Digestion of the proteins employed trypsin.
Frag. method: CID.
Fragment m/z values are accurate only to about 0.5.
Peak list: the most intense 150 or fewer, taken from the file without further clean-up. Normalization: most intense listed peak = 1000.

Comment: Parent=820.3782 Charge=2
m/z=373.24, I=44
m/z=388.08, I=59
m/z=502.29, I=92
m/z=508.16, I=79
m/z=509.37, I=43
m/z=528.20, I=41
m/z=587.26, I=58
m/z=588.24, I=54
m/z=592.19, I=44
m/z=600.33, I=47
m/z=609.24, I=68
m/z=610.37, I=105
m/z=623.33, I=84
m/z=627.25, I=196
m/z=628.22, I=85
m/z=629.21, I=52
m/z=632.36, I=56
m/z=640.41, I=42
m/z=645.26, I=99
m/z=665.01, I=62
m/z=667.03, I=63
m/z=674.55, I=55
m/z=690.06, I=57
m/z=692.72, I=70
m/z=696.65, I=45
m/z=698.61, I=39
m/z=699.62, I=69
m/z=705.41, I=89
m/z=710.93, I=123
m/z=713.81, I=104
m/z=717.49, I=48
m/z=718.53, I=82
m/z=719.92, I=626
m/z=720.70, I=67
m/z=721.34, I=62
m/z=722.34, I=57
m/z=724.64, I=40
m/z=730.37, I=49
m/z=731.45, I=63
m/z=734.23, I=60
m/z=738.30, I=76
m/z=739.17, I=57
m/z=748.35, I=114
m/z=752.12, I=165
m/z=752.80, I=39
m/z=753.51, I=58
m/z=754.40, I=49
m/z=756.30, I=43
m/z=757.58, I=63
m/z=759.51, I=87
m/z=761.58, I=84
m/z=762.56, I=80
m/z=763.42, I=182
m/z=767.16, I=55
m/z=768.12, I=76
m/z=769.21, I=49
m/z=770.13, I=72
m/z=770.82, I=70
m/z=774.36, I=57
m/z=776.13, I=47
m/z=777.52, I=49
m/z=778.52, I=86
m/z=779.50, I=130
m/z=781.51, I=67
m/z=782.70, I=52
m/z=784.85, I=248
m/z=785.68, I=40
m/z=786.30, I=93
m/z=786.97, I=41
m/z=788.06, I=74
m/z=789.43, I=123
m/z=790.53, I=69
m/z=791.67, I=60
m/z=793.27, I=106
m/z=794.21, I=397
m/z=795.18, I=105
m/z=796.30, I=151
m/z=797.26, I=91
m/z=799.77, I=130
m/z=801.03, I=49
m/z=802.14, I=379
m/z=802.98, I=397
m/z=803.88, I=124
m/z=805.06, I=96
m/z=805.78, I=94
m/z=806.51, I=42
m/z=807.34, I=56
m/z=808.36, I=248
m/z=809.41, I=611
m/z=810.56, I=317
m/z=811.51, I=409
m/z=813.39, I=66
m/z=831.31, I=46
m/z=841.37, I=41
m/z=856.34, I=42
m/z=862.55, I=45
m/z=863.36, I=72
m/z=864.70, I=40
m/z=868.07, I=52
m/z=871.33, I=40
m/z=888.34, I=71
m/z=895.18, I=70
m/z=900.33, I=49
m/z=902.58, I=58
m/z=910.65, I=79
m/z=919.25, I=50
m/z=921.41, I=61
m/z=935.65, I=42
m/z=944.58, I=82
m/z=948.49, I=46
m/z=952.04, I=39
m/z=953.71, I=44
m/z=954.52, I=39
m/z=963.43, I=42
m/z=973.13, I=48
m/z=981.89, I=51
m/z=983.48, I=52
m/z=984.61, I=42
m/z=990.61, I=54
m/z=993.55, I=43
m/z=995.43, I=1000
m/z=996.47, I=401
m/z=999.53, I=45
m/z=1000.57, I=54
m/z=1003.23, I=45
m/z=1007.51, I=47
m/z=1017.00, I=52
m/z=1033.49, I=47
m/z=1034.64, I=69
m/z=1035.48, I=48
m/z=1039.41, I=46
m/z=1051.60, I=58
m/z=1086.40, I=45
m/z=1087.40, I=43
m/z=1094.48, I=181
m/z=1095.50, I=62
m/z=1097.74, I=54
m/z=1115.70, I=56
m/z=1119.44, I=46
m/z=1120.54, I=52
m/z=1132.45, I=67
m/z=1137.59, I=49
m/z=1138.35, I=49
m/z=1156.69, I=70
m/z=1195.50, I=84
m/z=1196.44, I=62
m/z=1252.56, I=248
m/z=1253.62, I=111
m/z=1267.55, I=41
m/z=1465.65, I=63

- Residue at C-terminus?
  Arginine [R].

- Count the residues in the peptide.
  It contains 14 residues.

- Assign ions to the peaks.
  995.43 -> y8, 719.92 -> y12^2+, 809.41 -> y7, 811.51 -> p-H2O^2+, 996.47 -> y8 isotope, 810.56 -> y7 isotope, 1252.56 -> y11, 627.25 -> b6-H2O, 763.42 -> y13^2+, 1094.48 -> y9, 710.93 -> y12-H2O^2+, 1253.62 -> y11 isotope, 645.26 -> b6, 1195.50 -> y10, 623.33 -> y5, 508.16 -> y4, 888.34 -> b8, 1132.45 -> b10, 813.39 -> b7-H2O, 1465.65 -> b13, 1095.50 -> y9 isotope, 1196.44 -> y10 isotope, 388.08 -> b3, 831.31 -> b7, 528.20 -> b5-H2O, 871.33 -> b8-NH3

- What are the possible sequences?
    NSWGTVWGEDGYIR 99%